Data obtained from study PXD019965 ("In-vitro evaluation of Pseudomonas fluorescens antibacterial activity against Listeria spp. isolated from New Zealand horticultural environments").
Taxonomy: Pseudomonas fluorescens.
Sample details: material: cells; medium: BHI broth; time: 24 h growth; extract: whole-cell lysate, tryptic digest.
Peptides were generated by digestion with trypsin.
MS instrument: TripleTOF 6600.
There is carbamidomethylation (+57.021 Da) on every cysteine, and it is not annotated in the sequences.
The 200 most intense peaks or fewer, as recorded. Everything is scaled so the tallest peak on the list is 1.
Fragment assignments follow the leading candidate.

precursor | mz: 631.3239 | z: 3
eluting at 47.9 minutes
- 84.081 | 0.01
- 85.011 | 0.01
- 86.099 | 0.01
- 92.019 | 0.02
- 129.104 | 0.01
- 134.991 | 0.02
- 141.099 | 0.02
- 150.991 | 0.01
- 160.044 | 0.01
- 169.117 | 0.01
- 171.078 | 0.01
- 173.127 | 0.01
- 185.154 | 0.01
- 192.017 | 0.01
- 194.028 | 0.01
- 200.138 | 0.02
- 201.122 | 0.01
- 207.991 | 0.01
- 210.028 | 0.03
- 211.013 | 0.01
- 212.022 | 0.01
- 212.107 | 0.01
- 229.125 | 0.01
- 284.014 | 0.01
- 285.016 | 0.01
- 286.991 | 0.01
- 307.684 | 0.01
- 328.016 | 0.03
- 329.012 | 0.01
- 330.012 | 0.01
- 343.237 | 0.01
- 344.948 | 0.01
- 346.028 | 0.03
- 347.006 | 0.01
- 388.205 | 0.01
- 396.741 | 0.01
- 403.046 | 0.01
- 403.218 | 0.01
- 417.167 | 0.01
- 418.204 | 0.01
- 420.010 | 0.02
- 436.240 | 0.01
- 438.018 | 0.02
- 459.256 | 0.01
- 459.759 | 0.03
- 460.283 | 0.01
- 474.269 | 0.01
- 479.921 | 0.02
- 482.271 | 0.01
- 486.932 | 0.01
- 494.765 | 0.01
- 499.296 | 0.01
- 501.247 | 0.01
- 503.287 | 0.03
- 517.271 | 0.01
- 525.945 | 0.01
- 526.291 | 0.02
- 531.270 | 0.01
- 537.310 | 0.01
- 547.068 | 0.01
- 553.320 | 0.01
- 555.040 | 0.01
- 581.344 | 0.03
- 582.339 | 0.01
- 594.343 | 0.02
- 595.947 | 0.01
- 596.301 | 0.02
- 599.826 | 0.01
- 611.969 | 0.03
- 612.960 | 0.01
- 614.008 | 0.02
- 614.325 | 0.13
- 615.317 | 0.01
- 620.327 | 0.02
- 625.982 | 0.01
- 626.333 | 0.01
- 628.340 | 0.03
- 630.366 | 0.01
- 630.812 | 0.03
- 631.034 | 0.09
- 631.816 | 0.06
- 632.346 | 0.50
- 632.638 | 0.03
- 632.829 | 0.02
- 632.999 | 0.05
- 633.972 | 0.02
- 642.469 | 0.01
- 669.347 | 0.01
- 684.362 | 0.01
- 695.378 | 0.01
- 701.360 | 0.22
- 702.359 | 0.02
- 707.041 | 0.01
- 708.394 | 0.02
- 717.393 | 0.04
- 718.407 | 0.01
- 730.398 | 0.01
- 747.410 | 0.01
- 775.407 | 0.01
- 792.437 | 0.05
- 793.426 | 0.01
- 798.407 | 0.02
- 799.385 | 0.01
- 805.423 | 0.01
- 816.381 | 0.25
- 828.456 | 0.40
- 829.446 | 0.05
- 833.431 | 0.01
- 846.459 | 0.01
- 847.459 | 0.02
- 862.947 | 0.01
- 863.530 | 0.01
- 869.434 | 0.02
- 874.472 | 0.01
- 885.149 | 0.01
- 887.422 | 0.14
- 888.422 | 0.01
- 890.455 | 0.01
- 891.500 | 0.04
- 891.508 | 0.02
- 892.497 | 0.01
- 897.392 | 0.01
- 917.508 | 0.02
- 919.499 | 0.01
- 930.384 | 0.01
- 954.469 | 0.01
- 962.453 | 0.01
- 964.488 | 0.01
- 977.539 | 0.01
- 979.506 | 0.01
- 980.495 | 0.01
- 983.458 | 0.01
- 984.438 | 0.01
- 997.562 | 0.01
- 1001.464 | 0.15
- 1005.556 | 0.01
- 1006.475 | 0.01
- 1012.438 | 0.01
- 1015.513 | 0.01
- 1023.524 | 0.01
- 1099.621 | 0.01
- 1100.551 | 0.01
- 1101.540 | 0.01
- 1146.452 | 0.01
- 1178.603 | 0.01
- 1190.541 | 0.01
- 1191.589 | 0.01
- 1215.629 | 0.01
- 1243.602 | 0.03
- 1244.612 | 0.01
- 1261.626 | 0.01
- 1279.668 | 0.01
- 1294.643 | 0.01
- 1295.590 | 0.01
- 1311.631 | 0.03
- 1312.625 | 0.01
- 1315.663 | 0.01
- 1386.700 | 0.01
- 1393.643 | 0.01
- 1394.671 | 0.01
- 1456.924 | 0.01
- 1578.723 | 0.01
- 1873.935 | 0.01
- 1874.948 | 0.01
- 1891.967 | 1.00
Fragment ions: 1891.967 is prec | 816.381 is y7 | 701.360 is y6 | 1001.464 is y9 | 887.422 is y8 | 614.325 is y5 | 792.437 is b8 | 581.344 is b6 | 503.287 is b10++ | 1311.631 is y12 | 596.301 is b12++ | 702.359 is y6 M+1 | 891.508 is b9 | 874.472 is b9-NH3 | 494.765 is b10-NH3++ | 805.423 is y15++ | 517.271 is y4 | 775.407 is b8-NH3 | 984.438 is y9-NH3 | 84.081 is imm. K-NH3 | 482.271 is b5 | 1100.551 is y10 | 388.205 is b8-NH3++ | 418.204 is y3 | 888.422 is y8 M+1 | 1191.589 is b12 | 1005.556 is b10 | 983.458 is y9-H2O | 1261.626 is b13-NH3 | 1312.625 is y12 M+1
Sequence: APNAKVPNVNADSPVNER
Confidence: high
Modified residues: none
Molecular formula: C79H130N26O28
Theoretical neutral mass: 1890.9548 Da
Error: -2.6 ppm
Bond coverage: 11 of 17
Protein's organism: Pseudomonas fluorescens
Order taken from the database: A1-N3, A4-K5, P7-N8, N16-R18